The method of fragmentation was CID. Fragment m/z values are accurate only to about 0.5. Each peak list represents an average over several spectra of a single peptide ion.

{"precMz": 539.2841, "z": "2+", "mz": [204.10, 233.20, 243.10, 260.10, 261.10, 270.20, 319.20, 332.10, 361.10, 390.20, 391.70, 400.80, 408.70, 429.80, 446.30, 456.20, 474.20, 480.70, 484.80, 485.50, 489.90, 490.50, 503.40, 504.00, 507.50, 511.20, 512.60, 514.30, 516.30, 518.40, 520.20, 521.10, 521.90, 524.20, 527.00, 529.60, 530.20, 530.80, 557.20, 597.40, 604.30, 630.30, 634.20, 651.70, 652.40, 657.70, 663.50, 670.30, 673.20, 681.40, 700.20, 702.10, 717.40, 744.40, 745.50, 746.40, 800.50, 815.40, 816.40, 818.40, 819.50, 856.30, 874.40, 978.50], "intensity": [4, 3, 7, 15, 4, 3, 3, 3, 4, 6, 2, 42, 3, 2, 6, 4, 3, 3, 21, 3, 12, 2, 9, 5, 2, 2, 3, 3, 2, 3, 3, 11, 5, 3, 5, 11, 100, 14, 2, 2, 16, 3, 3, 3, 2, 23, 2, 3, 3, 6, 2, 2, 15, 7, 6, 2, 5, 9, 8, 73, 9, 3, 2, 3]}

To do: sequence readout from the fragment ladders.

Precursor m/z = 539.2841, charge = 2+, neutral mass = 1076.554 Da.

y ladder (C-terminus first), start = water + proton (19.018):
y2 204.10: +185.08 = maybe A + N, or G + K/Q; order not shown
y3 319.20: +115.10 = D
y4 390.20: +71.00 = A
y5 503.40: +113.20 = L/I
y6 604.30: +100.90 = T
y7 717.40: +113.10 = L/I
y8 818.40: +101.00 = T
y(n) 978.50: +160.10 = maybe C + G; order not shown
Remaining mass between the last y ion and MH+: 99.06 = V

b ladder as read from the N-terminus, with a proton (1.007) as the base:
b2 260.10: +259.09 = maybe C + R, or K/Q + M; order not shown
b3 361.10: +101.00 = T
b4 474.20: +113.10 = L/I
b(n) 874.40: +400.20 = a stretch that the mass alone does not identify
From the final b ion to the full peptide (MH+, water subtracted): 185.15 = maybe A + N, or G + K/Q; order not shown

These singly charged ions give only part of the sequence: V[gap 160.10]TLTLAD[gap 185.08]. Mass does not tell L from I, so L stands for either.

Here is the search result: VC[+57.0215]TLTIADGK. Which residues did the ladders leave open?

160.10 = C[+57.0215] (calculated 160.031)
185.08 = GK (calculated 185.116)
Whole peptide: calculated 1076.554 Da, measured 1076.554.

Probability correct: 99%
Peak labels:
204.10: y2
319.20: y3
390.20: y4
503.40: y5
604.30: y6
717.40: y7
818.40: y8
978.50: y9
489.90: y9^2+
260.10: b2
361.10: b3
474.20: b4
874.40: b8
800.50: y8-18
400.80: y8-18^2+
456.20: b4-18
557.20: b5-18
670.30: b6-18
446.30: a4
530.20: p-18^2+
819.50: y8 isotope